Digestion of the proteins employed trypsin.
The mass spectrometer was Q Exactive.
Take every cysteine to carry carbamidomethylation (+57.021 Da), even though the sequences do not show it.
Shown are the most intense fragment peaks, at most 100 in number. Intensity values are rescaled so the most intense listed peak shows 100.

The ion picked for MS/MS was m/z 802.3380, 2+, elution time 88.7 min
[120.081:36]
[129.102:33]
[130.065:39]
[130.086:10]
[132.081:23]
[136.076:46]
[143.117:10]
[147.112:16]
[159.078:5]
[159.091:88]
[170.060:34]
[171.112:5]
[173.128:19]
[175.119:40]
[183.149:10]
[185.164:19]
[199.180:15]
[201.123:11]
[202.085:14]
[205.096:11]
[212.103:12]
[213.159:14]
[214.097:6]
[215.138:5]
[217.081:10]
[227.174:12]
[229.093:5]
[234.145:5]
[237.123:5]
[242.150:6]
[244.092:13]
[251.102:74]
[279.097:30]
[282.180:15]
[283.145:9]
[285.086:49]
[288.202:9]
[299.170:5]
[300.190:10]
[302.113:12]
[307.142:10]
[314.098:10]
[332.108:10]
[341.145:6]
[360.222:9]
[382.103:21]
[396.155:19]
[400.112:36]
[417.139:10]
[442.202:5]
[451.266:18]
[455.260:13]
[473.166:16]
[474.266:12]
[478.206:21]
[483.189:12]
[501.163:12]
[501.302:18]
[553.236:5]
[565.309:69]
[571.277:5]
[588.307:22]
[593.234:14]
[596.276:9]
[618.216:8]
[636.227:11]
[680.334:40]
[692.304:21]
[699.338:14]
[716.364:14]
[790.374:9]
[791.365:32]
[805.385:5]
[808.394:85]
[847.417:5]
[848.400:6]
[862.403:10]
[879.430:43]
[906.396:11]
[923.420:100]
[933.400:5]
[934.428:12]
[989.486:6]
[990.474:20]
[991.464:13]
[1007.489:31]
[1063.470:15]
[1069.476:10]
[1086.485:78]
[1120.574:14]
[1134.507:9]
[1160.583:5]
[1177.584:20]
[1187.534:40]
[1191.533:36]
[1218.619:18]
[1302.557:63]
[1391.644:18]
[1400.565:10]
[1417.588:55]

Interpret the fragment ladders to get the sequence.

Neutral mass 1602.661 Da (precursor m/z 802.3380, 2+).

y series, C-terminal end first, starting from the mass of water plus a proton (19.018):
y1 175.119: +156.101 = R
y2 288.202: +113.083 = L/I
y3 451.266: +163.064 = Y
y4 565.309: +114.043 = N
y5 680.334: +115.025 = D
y6 808.394: +128.060 = Q
y7 923.420: +115.026 = D
y8 1086.485: +163.065 = Y
y9 1187.534: +101.049 = T
y10 1302.557: +115.023 = D
y11 1417.588: +115.031 = D
Beyond the last y ion, up to the whole peptide (MH+): 186.08 = W

b series, read from the N-terminus, starting from a proton (1.007):
b2 302.113: +301.106 = a mass that would fit D + W
b3 417.139: +115.026 = D

matched_peptide = WDDTYDQDNYLR; calculated_mass = 1602.659 Da. Caveat: nothing in these steps tells L from I.

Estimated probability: 99%
Labelled peaks: 136.076 is immonium Y, 159.091 is immonium W, 175.119 is y1, 217.081 is int DT, 244.092 is int DQ, 251.102 is int YD-CO, 279.097 is int YD, 288.202 is y2, 302.113 is b2, 314.098 is int DDT-H2O, 332.108 is int DDT, 417.139 is b3, 451.266 is y3, 565.309 is y4, 680.334 is y5, 791.365 is y6-NH3, 808.394 is y6, 906.396 is y7-NH3, 923.420 is y7, 1086.485 is y8, 1187.534 is y9, 1302.557 is y10, 1400.565 is y11-NH3, 1417.588 is y11
Probable second peptide in the scan: LVSIGAEEIVDGNCK, 2+, precursor 802.41. Ions: 147.112 is y1, 213.159 is b2, 300.190 is b3, 307.142 is y2, 478.206 is y4, 593.234 is y5, 692.304 is y6, 805.385 is y7, 934.428 is y8, 1063.470 is y9, 1134.507 is y10, 1191.533 is y11, 1391.644 is y13